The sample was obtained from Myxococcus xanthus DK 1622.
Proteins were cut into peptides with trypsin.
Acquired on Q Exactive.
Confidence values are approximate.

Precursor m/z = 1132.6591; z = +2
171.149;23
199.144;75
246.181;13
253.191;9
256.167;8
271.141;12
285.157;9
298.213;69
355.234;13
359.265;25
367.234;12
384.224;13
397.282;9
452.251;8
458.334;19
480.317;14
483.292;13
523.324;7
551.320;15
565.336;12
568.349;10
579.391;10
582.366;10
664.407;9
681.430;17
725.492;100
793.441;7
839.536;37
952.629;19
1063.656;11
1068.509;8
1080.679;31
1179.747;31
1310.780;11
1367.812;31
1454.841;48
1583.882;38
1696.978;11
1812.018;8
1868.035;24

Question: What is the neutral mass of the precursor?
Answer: M = (m/z − 1.00728) × 2 = 2263.304 Da.

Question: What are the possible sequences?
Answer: VVVVGNLESGMVQLNPGLVIVK 0.99

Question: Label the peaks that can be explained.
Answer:
246.181	y(2)
359.265	y(3)
458.334	y(4)
725.492	y(7)
839.536	y(8)
1080.679	y(10)
1179.747	y(11)
1310.780	y(12)
1367.812	y(13)
1454.841	y(14)
1583.882	y(15)
1696.978	y(16)
1868.035	y(18)
199.144	b(2)
298.213	b(3)
397.282	b(4)
568.349	b(6)
681.430	b(7)
1063.656	y(10)-NH3
551.320	b(6)-NH3
664.407	b(7)-NH3
793.441	b(8)-NH3
171.149	a(2)
256.167	internal VVG
271.141	internal VGN
285.157	internal GNL
355.234	internal VVVG
367.234	internal PGLV
384.224	internal VGNL
480.317	internal PGLVI
579.391	internal PGLVIV

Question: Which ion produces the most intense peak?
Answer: m/z 725.492 is identified as y(7), representing the last 7 residues (PGLVIVK), charge 1+.

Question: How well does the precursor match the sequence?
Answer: Using the theoretical m/z of 1132.6560, one obtains an error of +2.8 ppm.

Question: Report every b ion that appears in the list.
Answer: b2, b3, b4, b6 and b7.

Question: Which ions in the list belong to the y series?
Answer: y2, y3, y4, y7, y8, y10, y11, y12, y13, y14, y15, y16 and y18.